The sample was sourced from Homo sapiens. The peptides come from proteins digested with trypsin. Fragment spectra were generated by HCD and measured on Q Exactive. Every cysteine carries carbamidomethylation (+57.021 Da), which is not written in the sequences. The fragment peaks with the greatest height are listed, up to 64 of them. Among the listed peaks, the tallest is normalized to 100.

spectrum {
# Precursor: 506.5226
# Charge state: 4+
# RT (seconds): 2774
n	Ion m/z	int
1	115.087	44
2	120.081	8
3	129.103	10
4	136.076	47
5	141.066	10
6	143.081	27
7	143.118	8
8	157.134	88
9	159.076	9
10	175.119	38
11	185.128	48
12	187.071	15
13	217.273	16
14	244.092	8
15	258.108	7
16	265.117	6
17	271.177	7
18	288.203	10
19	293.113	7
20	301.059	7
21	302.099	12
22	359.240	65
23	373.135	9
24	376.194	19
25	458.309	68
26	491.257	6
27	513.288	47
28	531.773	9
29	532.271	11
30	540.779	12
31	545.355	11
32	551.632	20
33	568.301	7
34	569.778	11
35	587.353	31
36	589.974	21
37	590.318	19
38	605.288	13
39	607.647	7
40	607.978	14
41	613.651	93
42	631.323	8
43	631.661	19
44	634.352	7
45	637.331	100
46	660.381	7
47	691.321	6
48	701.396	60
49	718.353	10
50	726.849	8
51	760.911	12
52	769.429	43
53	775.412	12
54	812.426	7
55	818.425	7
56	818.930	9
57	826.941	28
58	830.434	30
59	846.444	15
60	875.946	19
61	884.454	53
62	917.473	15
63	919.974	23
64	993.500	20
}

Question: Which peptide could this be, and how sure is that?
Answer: LAADDFRLKYENEVALR
How sure: 0.99

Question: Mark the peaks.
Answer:
  115.087 internal AA-CO
  120.081 immonium F
  136.076 immonium Y
  143.081 internal AA
  157.134 a2
  159.076 internal AD-CO
  175.119 y1
  185.128 b2
  187.071 internal AD
  244.092 internal EN
  258.108 internal AAD
  265.117 internal YE-CO
  271.177 y2-NH3
  288.203 y2
  293.113 internal YE
  302.099 internal ADD
  359.240 y3
  373.135 internal ENE
  458.309 y4
  513.288 y12 3+
  545.355 internal FRLK
  551.632 y13 3+
  587.353 y5
  589.974 y14 3+
  613.651 y15 3+
  637.331 y16 3+
  701.396 y6
  760.911 y12-NH3 2+
  769.429 y12 2+
  812.426 y7-H2O
  818.425 y13-NH3 2+
  818.930 y13-NH3 2+ 13C
  826.941 y13 2+
  830.434 y7
  875.946 y14-NH3 2+
  884.454 y14 2+
  919.974 y15 2+
  993.500 y8

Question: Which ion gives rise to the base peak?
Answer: The peak at m/z 637.331 comes from y16 3+, that is, the last 16 residues (AADDFRLKYENEVALR), charge 3+.

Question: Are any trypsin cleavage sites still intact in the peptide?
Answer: 2, namely after R7 and K9.

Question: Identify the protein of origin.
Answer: Keratin, type I cytoskeletal 10 (KRT10, P13645), residues 229 to 245.

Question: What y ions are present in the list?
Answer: y1, y2, y3, y4, y5, y6, y7, y8, y12, y13, y14, y15 and y16.